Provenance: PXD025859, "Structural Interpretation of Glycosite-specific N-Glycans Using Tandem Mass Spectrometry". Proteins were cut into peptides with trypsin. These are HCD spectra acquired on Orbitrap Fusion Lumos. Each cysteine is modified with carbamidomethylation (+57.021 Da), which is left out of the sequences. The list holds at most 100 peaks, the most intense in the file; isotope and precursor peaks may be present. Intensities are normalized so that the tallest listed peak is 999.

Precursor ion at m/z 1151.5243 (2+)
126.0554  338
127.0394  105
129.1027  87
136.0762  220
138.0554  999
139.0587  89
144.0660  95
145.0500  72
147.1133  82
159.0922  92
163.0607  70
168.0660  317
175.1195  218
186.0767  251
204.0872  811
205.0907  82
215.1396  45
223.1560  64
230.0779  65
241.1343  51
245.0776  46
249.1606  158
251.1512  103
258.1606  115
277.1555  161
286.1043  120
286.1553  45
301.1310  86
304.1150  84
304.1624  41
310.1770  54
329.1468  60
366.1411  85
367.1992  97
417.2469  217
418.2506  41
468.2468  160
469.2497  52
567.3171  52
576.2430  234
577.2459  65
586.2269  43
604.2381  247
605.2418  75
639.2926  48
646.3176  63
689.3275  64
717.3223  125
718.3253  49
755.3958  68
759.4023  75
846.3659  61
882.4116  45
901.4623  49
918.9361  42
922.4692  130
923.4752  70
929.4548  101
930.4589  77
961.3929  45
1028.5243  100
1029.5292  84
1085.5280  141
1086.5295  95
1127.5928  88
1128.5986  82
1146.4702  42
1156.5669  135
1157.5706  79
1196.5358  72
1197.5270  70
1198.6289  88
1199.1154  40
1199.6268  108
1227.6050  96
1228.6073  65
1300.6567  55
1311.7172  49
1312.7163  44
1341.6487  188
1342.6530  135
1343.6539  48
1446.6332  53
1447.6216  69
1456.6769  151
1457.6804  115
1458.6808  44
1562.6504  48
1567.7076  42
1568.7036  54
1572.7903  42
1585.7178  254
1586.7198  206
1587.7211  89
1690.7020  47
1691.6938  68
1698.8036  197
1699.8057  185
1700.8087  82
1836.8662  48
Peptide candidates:
  SSEYHLEDNAAYYLNDLER - 99%
Modified residues: none
Chemical formula: C100H144N26O37
Theoretical neutral mass: 2301.0186 Da
Precursor error: +6.7 ppm
Explained intensity: 42%
Order not shown by the fragments: S1-E3, Y4-H5, N15-D16
Fragment matches: immonium Y (136.0762), y1 (175.1195), b3-H2O (286.1043), y2-H2O (286.1553), b3 (304.1150), y2 (304.1624), y3 (417.2469), y3 M+1 (418.2506), a5 (576.2430), a5 M+1 (577.2459), b5-H2O (586.2269), b5 (604.2381), b5 M+1 (605.2418), y5 (646.3176), a6 (689.3275), b6 (717.3223), b6 M+1 (718.3253), y6 (759.4023), b7 (846.3659), y7 (922.4692), y7 M+1 (923.4752), b8 (961.3929), y8 (1085.5280), y8 M+1 (1086.5295), b10 (1146.4702), y9 (1156.5669), y9 M+1 (1157.5706), y10 (1227.6050), y10 M+1 (1228.6073), y11 (1341.6487), y11 M+1 (1342.6530), y11 M+2 (1343.6539), y12 (1456.6769), y12 M+1 (1457.6804), y12 M+2 (1458.6808), y13-H2O (1567.7076), y13-NH3 (1568.7036), y13 (1585.7178), y13 M+1 (1586.7198), y13 M+2 (1587.7211), y14 (1698.8036), y14 M+1 (1699.8057), y14 M+2 (1700.8087)